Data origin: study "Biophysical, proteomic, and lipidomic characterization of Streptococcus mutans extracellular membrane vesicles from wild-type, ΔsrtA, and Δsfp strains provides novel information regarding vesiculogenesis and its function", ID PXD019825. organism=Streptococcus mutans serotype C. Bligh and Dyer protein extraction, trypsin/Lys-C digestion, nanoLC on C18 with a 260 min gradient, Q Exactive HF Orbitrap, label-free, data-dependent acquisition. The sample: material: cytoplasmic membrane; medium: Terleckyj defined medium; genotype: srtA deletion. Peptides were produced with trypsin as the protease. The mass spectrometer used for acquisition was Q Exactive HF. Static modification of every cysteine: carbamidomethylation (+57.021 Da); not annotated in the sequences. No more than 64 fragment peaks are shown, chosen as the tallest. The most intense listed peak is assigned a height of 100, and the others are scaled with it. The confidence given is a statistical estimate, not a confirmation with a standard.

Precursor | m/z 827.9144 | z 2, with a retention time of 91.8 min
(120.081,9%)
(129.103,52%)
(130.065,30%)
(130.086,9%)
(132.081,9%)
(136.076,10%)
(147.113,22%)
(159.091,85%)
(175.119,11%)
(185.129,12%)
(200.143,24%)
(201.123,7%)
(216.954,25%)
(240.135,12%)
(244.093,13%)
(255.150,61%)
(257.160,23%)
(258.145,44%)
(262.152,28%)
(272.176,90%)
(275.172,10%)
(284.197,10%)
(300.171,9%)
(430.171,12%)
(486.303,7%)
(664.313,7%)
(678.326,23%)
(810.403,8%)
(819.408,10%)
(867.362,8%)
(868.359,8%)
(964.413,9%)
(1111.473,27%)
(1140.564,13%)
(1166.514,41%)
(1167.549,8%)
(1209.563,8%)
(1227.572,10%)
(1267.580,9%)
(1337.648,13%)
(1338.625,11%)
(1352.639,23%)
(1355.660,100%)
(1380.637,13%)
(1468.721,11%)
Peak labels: 1355.660 = y12 | 272.176 = a2 | 159.091 = imm W | 129.103 = y1-H2O | 258.145 = y2-NH3 | 1166.514 = b10 | 257.160 = y2-H2O | 678.326 = y12 2+ | 147.113 = y1 | 1140.564 = y9 | 1380.637 = b12 | 1337.648 = y12-H2O | 1468.721 = y13 | 1338.625 = y12-NH3 | 275.172 = y2 | 819.408 = precursor-NH3 2+ | 130.086 = y1-NH3 | 300.171 = b2 | 1267.580 = b11
Likeliest peptide: WLGGTLTNWDTIQK, carrying a sodium ion in place of a proton (+21.982 Da) at an undetermined site
Confidence: probable, 90%